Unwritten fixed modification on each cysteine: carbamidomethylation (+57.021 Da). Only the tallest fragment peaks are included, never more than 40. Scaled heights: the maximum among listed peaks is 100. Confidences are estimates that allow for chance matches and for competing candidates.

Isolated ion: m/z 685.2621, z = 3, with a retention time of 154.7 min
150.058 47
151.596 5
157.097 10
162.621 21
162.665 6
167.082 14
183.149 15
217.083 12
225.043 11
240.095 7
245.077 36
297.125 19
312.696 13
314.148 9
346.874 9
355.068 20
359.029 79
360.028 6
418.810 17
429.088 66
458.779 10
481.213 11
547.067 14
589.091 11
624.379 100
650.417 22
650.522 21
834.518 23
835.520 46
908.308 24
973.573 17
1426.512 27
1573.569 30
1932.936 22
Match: DELDDERS(ph)QEEFPSFM
How sure: 90%
Modified residues: phosphorylation on S8 | Calculated mass: 2052.7660 Da | Mass error: -0.7 ppm | Precursor neutral mass: 2052.764 Da | Cleavage: one end was not made by the enzyme | Order not shown by the fragments: D1-E2, L3-E11, P13-S14
Annotation:
150.058 47 y1
151.596 5 unknown
157.097 10 unknown
162.621 21 unknown
162.665 6 unknown
167.082 14 unknown
183.149 15 unknown
217.083 12 a2
225.043 11 unknown
240.095 7 unknown
245.077 36 b2
297.125 19 y2
312.696 13 unknown
314.148 9 unknown
346.874 9 unknown
355.068 20 unknown
359.029 79 unknown
360.028 6 unknown
418.810 17 unknown
429.088 66 unknown
458.779 10 unknown
481.213 11 y4
547.067 14 unknown
589.091 11 unknown
624.379 100 unknown
650.417 22 unknown
650.522 21 unknown
834.518 23 unknown
835.520 46 unknown
908.308 24 unknown
973.573 17 unknown
1426.512 27 b11
1573.569 30 b12
1932.936 22 unknown

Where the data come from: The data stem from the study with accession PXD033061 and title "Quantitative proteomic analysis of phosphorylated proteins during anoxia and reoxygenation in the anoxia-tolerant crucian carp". Source organism: Carassius carassius. Brain tissue lysed, acetone-precipitated, reduced, alkylated and trypsin-digested; phosphopeptides enriched on TiO2; nano-LC C18 50 cm, 180 min gradient; Q Exactive data-dependent top-10 HCD, label-free quantitation. Sample details: material: brain; extract: phosphopeptides (TiO2 enrichment). The enzyme used for digestion was trypsin. Instrument used: Q Exactive.